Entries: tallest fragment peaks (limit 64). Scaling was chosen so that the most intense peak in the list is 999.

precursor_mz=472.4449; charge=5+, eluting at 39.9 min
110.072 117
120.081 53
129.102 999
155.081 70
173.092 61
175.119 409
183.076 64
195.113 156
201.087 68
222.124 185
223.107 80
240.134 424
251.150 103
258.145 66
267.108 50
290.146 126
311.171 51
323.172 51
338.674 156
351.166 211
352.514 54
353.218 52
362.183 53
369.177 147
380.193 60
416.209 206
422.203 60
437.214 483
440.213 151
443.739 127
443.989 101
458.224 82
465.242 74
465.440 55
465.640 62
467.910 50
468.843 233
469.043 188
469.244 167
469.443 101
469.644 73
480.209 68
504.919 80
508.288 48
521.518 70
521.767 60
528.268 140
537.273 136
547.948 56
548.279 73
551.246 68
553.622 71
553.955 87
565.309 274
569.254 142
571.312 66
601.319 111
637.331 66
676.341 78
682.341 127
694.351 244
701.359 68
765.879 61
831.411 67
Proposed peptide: EKEAELKEAEKELHEKFDR
How sure: very strong, 99%
Could also be: none close
Mass error: +0.8 ppm
Backbone bonds with an ion: 13 of 18
Organism: Homo sapiens
Observed mass: 2357.188 Da
Order not fixed by the main ion series: E1-K2, E3-A4, E5-L6, A9-E10, E12-L13
Fragment ions:
y3 437.21
b2-H2O 240.13
y1 175.12
y4 565.31
y5 694.35
precursor-H2O^5 468.84
y6++ 416.21
precursor-NH3^5 469.04
precursor-NH3^5 isotope 469.24
y5-H2O++ 338.67
b4-H2O 440.21
b3-H2O 369.18
b5-H2O 569.25
y8-H2O++ 528.27
y8++ 537.27
b6-H2O 682.34
y2 290.15
H immonium 110.07
y9++ 601.32
int LH 251.15
precursor-NH3^5 2nd isotope 469.44
y13+++ isotope 553.96
b4 458.22
y5-H2O 676.34
precursor-NH3^5 3rd isotope 469.64
y4-NH3 548.28
y13+++ 553.62
int EA 201.09
y11++ 701.36
y6 831.41
b2 258.15
int EA-H2O 183.08
int EA-CO 173.09
y12++ 765.88
int ELH 380.19
F immonium 120.08
int ELH-H2O 362.18
y11+++ 467.91
int HE 267.11
int KELH 508.29

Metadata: Derived from Homo sapiens. Digestion protease: trypsin. Fragmentation was done with HCD.